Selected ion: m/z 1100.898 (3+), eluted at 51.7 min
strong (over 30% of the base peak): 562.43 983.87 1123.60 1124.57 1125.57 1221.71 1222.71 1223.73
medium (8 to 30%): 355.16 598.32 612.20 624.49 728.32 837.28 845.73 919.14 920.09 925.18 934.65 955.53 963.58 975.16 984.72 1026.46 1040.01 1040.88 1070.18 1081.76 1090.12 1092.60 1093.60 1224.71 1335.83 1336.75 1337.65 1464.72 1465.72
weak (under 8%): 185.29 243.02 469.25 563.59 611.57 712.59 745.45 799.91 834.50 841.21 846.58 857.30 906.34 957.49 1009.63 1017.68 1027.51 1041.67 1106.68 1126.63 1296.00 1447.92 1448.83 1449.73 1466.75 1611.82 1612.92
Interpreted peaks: y(9)++ at 562.43, b(11)++ at 611.57, b(6)+ at 624.49, b(8)+ at 834.50, b(15)++ at 845.73, b(16)++ at 919.14, y(7)+ at 955.53, b(9)+ at 963.58, b(17)++ at 983.87, y(8)+ at 1026.46, y(8)+ iso1 at 1027.51, b(18)++ at 1040.01, y(17)++ at 1040.88, b(10)+ at 1092.60, y(9)+ at 1123.60, y(9)+ iso1 at 1124.57, b(11)+ at 1221.71, y(10)+ at 1222.71, y(10)+ iso1 at 1223.73, y(11)+ at 1335.83, b(13)+ at 1447.92, b(13)+ iso1 at 1448.83, y(12)+ at 1464.72, y(13)+ at 1611.82, y(13)+ iso1 at 1612.92
ID: IVGVRVPLEEEPEQNFEIVPAFW[Dioxidation]DNTLK
Probability: 0.80
Alternative assignments: something else (0.20)

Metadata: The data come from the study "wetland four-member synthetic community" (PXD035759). The sample: organism: Ruminiclostridium cellulolyticum + Desulfovibrio vulgaris + Methanospirillum hungatei + Methanosaeta concilii; strain: H10 + Hildenborough + JF-1 + GP6; material: cells (quad-culture cell pellet); medium: modified VM medium with 10 g/L cellulose. Digestion: trypsin. These are HCD spectra acquired on LTQ Orbitrap Elite. Fragment masses are of low resolution, good to about 0.5 m/z.